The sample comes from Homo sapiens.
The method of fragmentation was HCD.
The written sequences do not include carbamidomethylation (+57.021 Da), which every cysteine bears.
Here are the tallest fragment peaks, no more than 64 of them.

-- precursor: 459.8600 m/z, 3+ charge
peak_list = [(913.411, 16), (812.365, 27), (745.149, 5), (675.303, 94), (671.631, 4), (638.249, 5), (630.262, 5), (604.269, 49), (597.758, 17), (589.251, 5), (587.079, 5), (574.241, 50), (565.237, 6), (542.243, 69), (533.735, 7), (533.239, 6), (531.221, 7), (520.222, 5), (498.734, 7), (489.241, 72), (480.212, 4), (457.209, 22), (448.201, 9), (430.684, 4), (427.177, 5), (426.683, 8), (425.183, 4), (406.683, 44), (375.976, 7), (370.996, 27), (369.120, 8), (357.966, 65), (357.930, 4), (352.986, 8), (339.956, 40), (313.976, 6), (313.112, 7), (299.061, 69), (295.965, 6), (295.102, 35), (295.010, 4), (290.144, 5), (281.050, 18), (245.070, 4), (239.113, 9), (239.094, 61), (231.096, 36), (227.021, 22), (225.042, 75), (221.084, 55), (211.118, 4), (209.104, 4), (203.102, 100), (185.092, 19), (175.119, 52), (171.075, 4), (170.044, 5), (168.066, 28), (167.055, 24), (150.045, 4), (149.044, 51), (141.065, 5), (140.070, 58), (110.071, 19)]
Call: TESM[Oxidation]THADAQDR - near certain
Modifications: oxidation on M4 | Molecular formula: C52H84N18O24S | Share of listed intensity explained: 45% | Bonds covered: 8 of 11 | From protein: PDZ and LIM domain protein 3 (PDLIM3, Q53GG5) | Protein's organism: Homo sapiens | Precursor neutral mass: 1376.558 Da | Order taken from the database: T1-E2, S3-M4, A9-Q10
What each peak is:
- imm. H, 110.07
- y1, 175.12
- a2, 203.10
- int. HA, 209.10
- int. TH-CO, 211.12
- b2, 231.10
- int. TH, 239.11
- y2, 290.14
- y7^2+, 406.68
- y8-H2O^2+, 448.20
- y8^2+, 457.21
- y4, 489.24
- y10-CH4SO^2+, 542.24
- y10-H2O^2+, 565.24
- y10^2+, 574.24
- y5, 604.27
- y6, 675.30
- y7, 812.37
- y8, 913.41